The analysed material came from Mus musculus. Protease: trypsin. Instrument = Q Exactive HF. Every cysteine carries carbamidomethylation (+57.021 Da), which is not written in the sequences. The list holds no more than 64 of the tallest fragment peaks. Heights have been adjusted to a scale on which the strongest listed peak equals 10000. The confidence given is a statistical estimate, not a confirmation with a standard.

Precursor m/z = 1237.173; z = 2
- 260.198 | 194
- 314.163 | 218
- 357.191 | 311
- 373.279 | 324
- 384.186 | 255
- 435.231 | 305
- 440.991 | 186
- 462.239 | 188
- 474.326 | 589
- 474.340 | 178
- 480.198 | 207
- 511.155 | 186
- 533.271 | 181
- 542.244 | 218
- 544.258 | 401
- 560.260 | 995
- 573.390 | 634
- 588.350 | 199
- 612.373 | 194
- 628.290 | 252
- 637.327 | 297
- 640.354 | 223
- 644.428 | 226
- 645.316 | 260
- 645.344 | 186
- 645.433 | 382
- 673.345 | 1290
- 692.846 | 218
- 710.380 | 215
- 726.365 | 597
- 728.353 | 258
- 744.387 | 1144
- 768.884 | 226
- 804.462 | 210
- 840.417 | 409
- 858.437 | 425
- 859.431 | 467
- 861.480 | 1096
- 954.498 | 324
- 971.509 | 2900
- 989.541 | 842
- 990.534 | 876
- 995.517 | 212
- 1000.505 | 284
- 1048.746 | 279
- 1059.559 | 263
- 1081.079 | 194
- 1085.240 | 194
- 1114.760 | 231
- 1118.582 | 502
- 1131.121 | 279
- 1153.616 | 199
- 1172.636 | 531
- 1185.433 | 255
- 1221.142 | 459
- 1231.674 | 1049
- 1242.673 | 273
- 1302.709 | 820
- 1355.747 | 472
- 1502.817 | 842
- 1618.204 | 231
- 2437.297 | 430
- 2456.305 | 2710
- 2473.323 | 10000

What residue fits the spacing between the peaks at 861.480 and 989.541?
Spacing 128.061 -> glutamine (Q), residue mass 128.059.

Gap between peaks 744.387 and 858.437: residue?
With a residue mass of 114.043, asparagine (N) matches the gap of 114.050.

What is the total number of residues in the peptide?
Residue count: 24.

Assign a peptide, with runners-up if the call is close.
VNTSSALANISLALEQGCAVTLLK
Estimated probability: 0.90
Next best: none in contention

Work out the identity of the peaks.
260.198 y2, 373.279 y3, 384.186 b4-H2O, 474.326 y4, 560.260 b6, 573.390 y5, 644.428 y6, 673.345 b7, 726.365 b8-H2O, 744.387 b8, 804.462 y7, 840.417 b9-H2O, 858.437 b9, 861.480 y8, 954.498 b10-NH3, 971.509 b10, 989.541 y9, 1118.582 y10, 1153.616 b12-H2O, 1231.674 y11, 1242.673 b13, 1302.709 y12, 1355.747 b14, 1502.817 y14, 2473.323 p

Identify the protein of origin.
Ras GTPase-activating-like protein IQGAP1 (Iqgap1, Q9JKF1), residues 303 to 326 (shared; other genes: 1).

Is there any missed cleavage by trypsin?
No missed cleavages.